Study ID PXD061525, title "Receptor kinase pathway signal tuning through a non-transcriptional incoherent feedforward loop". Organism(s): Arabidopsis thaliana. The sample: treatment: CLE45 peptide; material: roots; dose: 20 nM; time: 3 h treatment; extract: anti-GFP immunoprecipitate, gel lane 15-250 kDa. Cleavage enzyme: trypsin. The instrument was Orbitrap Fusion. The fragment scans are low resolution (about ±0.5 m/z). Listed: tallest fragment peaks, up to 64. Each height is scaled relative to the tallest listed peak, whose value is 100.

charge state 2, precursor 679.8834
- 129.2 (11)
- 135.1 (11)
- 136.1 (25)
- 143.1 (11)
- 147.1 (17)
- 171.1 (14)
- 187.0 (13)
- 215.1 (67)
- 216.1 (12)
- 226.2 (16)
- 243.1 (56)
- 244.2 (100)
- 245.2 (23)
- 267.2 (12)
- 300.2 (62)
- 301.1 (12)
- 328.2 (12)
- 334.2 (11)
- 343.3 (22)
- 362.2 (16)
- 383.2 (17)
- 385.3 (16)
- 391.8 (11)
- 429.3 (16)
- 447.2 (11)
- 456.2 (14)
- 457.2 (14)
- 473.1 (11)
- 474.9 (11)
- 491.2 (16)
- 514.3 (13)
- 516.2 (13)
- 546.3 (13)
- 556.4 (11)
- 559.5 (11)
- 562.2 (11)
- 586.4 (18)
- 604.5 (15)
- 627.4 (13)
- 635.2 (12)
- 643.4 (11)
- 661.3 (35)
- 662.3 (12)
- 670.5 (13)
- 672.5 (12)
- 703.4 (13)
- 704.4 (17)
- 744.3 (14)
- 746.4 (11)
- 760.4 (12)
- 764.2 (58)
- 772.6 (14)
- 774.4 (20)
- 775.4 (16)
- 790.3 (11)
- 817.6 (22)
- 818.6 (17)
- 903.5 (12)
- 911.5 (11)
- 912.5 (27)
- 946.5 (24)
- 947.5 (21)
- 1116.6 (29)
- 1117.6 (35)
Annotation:
  147.1 y1
  244.2 y2
  343.3 y3
  456.2 y4
  670.5 y6
  817.6 y7
  946.5 y8
  1116.6 y10
  243.1 b2
  300.2 b3
  903.5 b8
  129.2 y1-18
  226.2 y2-18
  215.1 a2
  385.3 a4
  514.3 a5
Peptide candidates:
  LEGLEFDVLVPK (prob. 99%)
Chemical formula: C64H103N13O19 | Mass error: +2.2 ppm | Intensity explained: 39% | Backbone bonds with an ion: 9 of 11 | Neutral mass: 1357.752 Da